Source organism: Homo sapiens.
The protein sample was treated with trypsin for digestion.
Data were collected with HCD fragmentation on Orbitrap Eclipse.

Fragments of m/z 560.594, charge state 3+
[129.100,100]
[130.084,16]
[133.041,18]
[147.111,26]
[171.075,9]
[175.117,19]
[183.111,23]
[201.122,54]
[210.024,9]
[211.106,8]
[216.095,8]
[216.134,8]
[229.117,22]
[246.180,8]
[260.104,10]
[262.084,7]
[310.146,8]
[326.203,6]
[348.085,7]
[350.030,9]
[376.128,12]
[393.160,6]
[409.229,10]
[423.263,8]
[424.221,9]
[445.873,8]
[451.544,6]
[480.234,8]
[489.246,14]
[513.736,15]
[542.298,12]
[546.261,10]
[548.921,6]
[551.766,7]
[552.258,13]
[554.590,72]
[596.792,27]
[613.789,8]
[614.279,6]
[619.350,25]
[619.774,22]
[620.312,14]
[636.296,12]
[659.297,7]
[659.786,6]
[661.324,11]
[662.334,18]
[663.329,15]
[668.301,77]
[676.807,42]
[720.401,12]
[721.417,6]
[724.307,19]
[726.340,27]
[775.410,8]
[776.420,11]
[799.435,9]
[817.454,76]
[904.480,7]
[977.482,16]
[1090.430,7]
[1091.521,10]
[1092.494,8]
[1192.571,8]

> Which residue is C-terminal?
It is lysine (K).

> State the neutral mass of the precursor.
1678.760 Da, from (m/z − 1.00728) × 3.

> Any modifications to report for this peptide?
No, there is none to report.

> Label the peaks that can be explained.
- y1-NH3, 130.084
- y1, 147.111
- y2, 246.180
- int(DEC), 348.085
- b4-H2O, 424.221
- y12(3+), 445.873
- y4, 480.234
- y9(2+), 513.736
- precursor-H2O(3+), 554.590
- y11(2+), 619.774
- b6-H2O, 636.296
- y12-H2O(2+), 659.297
- y12-NH3(2+), 659.786
- y12(2+), 668.301
- y6, 724.307

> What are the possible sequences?
ESKPPDSSKDECMVK [99%]